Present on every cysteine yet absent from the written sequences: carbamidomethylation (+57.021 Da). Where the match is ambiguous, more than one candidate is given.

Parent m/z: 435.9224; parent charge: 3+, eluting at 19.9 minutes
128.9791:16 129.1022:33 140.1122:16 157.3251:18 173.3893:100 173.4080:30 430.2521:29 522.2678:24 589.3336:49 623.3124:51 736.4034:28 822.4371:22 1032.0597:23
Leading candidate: KALEKLTSYPR
How sure: high, 90%
Formula: C59H100N16O17; Theoretical neutral mass: 1304.7452 Da; Mass error: +0.1 ppm; Share of listed intensity explained: 41%; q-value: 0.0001; Protein: Small ribosomal subunit protein uS3 (rpsC, A0A0D8FWT4); Protein's organism: Ferrimicrobium acidiphilum; Precursor neutral mass: 1304.745 Da
Peak identities: y4 = 522.2678; y5 = 623.3124; y6 = 736.4034; y10^2 = 589.3336; precursor-17^3 = 430.2521

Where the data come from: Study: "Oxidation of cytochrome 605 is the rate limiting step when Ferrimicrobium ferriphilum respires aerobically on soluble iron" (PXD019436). Species: Ferrimicrobium acidiphilum DSM 19497. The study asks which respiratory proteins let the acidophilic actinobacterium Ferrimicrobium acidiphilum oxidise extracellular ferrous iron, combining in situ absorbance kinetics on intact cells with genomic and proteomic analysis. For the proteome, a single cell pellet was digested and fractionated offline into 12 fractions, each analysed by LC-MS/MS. Sample details: run type: fraction series; strain: DSM 19497; material: cells; fraction: basic reverse phase fraction 10. The peptides come from proteins digested with trypsin. Acquisition: HCD on Orbitrap Fusion.